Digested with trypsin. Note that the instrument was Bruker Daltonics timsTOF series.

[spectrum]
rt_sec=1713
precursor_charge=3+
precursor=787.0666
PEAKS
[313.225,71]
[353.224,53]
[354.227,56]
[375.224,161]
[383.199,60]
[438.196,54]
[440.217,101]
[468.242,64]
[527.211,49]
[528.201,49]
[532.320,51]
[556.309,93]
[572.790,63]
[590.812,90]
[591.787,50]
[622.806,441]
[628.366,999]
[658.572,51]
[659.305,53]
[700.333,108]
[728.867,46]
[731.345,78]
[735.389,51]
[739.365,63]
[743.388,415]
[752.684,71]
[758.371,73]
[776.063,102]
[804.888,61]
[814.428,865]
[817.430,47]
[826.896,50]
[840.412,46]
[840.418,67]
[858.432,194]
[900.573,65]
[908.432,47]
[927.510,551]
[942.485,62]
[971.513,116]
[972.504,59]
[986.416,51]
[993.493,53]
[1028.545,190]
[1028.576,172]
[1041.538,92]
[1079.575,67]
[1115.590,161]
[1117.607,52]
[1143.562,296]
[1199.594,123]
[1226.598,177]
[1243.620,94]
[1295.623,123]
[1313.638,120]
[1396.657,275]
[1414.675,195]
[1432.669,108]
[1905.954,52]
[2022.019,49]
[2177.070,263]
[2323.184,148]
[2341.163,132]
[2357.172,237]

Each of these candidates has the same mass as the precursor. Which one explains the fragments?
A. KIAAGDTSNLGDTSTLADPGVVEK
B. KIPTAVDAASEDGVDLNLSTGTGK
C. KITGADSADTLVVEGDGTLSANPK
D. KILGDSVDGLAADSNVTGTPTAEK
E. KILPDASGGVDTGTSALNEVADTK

A = KIAAGDTSNLGDTSTLADPGVVEK. The counts of b and y ions that match are 15 for A, 0 for B, 0 for C, 1 for D and 0 for E.

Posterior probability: 0.99
What each peak is:
y3: 375.224
y6: 628.366
y7: 743.388
y8: 814.428
y9: 927.510
y10: 1028.576
y11: 1115.590
b3: 313.225
b6: 556.309
b9: 858.432
b10: 971.513
b11: 1028.545
b12: 1143.562
b13^2+: 622.806
b15: 1432.669
y12-NH3: 1199.594
b9-H2O: 840.418
b13-H2O: 1226.598
b14-H2O: 1313.638
b15-H2O: 1414.675